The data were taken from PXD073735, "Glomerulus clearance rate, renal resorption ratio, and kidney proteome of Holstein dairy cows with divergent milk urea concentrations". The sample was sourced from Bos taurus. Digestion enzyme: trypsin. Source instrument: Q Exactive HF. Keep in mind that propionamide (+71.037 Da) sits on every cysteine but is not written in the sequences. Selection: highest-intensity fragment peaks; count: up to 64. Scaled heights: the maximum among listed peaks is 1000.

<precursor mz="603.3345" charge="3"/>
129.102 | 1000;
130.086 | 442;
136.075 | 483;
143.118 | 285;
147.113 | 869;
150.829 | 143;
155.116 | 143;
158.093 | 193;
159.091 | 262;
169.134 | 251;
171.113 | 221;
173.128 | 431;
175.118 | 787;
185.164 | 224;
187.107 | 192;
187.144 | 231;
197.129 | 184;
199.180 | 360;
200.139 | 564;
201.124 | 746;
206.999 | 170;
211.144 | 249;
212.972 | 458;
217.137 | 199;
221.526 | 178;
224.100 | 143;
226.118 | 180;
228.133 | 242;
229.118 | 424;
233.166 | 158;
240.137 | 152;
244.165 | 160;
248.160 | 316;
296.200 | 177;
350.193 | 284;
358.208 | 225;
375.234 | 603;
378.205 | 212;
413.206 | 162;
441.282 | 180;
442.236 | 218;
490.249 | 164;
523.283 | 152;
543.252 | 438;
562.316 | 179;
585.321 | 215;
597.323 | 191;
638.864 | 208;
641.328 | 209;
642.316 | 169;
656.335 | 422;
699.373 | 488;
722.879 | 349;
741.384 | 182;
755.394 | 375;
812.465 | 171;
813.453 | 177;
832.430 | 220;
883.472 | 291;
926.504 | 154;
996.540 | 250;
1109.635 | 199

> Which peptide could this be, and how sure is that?
REEQIVQLLHSVQTK
Assignment confidence: 0.90

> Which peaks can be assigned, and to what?
y1-18 at 129.10; y1-17 at 130.09; y1 at 147.11; y2 at 248.16; y6^2+ at 350.19; y3-18 at 358.21; b6^2+ at 378.21; b7^2+ at 442.24; b4 at 543.25; y5 at 562.32; b5 at 656.34; y6 at 699.37; b6 at 755.39; y7 at 812.47; b7 at 883.47; b8 at 996.54; b9 at 1109.64